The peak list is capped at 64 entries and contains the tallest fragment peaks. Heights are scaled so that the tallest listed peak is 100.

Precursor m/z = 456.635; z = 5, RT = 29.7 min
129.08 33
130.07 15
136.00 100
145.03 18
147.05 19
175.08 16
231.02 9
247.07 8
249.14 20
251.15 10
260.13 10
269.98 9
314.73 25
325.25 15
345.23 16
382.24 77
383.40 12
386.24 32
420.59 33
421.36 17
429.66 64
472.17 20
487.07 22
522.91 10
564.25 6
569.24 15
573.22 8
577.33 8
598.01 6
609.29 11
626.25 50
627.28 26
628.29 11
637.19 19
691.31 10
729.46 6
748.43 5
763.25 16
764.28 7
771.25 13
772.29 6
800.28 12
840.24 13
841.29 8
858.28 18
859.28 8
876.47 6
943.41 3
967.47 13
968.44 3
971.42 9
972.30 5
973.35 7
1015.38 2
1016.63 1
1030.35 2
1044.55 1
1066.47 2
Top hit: HRNTFDSIYTAPLHGGLHSR
Reliability: 0.99
Runners-up: none found
Modifications: none | Molecular formula: C100H151N33O29 | Monoisotopic mass: 2278.1355 Da | Share of listed intensity explained: 56% | Bond coverage: 11 of 19 | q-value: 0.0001 | From protein: TRAF-type zinc finger domain-containing protein 1 (trafd1.L, A0A1L8I1A6) | Protein positions: 555-574 | Organism: Xenopus laevis
Fragment annotation: 136.00 is immonium Y; 382.24 is y7++; 429.66 is b7++; 626.25 is y6; 386.24 is b6++; 627.28 is y6 iso1; 858.28 is b7; 763.25 is y7; 175.08 is y1; 569.24 is y5; 840.24 is b7-H2O; 771.25 is b6; 609.29 is b10-H2O++ or y6-NH3; 522.91 is y10++; 971.42 is b8; 859.28 is b7 iso1; 573.22 is y11++; 973.35 is y9; 764.28 is y7 iso1; 876.47 is y8; 564.25 is y11-H2O++; 772.29 is b6 iso1; 972.30 is b8 iso1; 943.41 is a8; 1044.55 is y10

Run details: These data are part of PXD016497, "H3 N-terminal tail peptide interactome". The origin of the sample is Xenopus laevis. Proteolysis was carried out with trypsin. Instrument: Orbitrap Fusion, HCD. Fragment m/z values are accurate only to about 0.5.